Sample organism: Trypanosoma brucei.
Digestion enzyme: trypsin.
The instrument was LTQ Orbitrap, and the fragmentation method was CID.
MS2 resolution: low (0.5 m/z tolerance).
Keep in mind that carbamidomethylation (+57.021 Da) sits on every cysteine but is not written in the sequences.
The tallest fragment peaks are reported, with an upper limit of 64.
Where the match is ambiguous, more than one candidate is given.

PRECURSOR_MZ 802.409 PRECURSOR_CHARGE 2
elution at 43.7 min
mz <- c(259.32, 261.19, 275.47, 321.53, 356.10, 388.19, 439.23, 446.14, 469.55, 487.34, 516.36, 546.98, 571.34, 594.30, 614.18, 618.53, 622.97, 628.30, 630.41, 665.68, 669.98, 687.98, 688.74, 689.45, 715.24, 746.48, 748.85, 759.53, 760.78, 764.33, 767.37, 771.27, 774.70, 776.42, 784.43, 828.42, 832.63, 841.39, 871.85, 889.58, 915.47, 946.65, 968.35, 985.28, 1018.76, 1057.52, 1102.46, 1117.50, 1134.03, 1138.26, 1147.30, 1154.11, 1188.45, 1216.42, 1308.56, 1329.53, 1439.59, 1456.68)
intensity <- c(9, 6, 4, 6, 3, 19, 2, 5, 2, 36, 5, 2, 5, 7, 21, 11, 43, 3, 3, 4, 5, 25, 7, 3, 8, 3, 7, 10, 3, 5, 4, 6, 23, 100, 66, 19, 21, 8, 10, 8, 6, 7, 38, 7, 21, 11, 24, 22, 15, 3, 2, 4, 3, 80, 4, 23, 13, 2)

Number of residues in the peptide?
14 residues.

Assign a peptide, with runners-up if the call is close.
1. (-17.03)-QFTPEEISAMVLQK (prob. 99%)

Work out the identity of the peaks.
259.32 b2
388.19 y3
439.23 b4-18
487.34 y4
618.53 y5
622.97 y11^2
689.45 y6
715.24 b6
759.53 y7-17
776.42 y7
828.42 b7
889.58 y8
915.47 b8
968.35 b9-18
1018.76 y9
1117.50 b10
1216.42 b11
1329.53 b12
1439.59 b13-18

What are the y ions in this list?
y3, y4, y5, y6, y7, y8, y9 and y11.

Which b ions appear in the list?
b2, b6, b7, b8, b10, b11 and b12.

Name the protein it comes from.
Glucose-regulated protein 78, putative (Tb11.02.5450, Q384Q5), residues 142 to 155.